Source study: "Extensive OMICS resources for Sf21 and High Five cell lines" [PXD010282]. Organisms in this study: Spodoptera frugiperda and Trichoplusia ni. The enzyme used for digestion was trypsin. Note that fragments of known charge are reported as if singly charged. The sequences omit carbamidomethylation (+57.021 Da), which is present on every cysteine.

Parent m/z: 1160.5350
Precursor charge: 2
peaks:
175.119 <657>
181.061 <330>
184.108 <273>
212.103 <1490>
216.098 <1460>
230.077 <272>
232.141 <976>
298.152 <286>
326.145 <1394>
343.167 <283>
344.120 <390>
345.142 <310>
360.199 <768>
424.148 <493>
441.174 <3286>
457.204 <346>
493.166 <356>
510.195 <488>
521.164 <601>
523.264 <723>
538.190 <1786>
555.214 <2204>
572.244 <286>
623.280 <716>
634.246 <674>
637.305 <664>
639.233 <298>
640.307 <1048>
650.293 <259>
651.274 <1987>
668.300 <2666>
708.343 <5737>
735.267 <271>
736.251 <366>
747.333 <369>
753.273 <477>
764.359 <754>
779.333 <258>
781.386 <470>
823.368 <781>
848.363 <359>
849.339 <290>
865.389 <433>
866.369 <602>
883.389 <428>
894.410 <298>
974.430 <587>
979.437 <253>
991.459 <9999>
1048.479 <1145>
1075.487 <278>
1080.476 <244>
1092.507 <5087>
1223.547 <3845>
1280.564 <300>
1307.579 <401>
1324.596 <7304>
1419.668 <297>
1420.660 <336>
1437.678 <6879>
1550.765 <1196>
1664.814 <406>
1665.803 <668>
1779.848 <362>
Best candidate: SQPNNDNILTMTPADANYQGR [confident, 99%]
Modifications: none | Formula: C95H150N30O36S | Calculated mass: 2319.0550 Da | Precursor mass error: +0.2 ppm | Explained intensity: 81% | Bonds covered: 17 of 20 | Precursor neutral mass: 2319.055 Da | Order taken from the database: S1-Q2, P3-N5
Matched peaks: 175.119: y(1), 232.141: y(2), 360.199: y(3), 523.264: y(4), 637.305: y(5), 708.343: y(6), 823.368: y(7), 894.410: y(8), 991.459: y(9), 1092.507: y(10), 1223.547: y(11), 1324.596: y(12), 1437.678: y(13), 1550.765: y(14), 1664.814: y(15), 1779.848: y(16), 216.098: b(2), 883.389: b(8), 974.430: y(9)-17, 1075.487: y(10)-17, 1307.579: y(12)-17, 1419.668: y(13)-18, 1420.660: y(13)-17, 639.233: b(6)-17, 753.273: b(7)-17, 866.369: b(8)-17, 184.108: internal PN-28, 212.103: internal PN, 230.077: internal ND, 326.145: internal PNN, 344.120: internal NND, 441.174: internal PNND, 457.204: internal NDNI, 555.214: internal PNNDN, 668.300: internal PNNDNI, 1665.803: y(15) M+1